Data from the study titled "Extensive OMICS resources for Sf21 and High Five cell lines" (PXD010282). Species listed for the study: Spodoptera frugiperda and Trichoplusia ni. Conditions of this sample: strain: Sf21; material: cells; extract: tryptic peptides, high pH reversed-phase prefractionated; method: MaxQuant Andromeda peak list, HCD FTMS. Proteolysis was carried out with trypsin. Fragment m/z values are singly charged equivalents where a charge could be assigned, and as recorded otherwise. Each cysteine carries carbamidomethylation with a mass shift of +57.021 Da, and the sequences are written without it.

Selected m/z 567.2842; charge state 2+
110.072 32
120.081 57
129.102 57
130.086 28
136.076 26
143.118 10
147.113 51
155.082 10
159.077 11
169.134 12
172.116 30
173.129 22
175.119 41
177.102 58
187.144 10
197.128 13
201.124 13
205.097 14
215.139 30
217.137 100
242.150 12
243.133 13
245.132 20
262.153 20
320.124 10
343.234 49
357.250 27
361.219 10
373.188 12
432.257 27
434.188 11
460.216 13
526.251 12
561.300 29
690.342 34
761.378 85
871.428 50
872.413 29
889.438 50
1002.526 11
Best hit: MLQAEEAVSR [secure, 99%]
PTMs: none | Formula: C46H80N14O17S | Theoretical neutral mass: 1132.5547 Da | Error: -0.7 ppm | Intensity explained: 46% | Bonds covered: 9 of 9
Assigned peaks:
110.072 32 unknown
120.081 57 unknown
129.102 57 unknown
130.086 28 unknown
136.076 26 unknown
143.118 10 unknown
147.113 51 unknown
155.082 10 unknown
159.077 11 unknown
169.134 12 unknown
172.116 30 unknown
173.129 22 unknown
175.119 41 y1
177.102 58 unknown
187.144 10 unknown
197.128 13 unknown
201.124 13 unknown
205.097 14 unknown
215.139 30 unknown
217.137 100 a2
242.150 12 int(LQ)
243.133 13 unknown
245.132 20 b2
262.153 20 y2
320.124 10 unknown
343.234 49 unknown
357.250 27 unknown
361.219 10 y3
373.188 12 b3
432.257 27 y4
434.188 11 unknown
460.216 13 unknown
526.251 12 unknown
561.300 29 y5
690.342 34 y6
761.378 85 y7
871.428 50 y8-H2O
872.413 29 b8
889.438 50 y8
1002.526 11 y9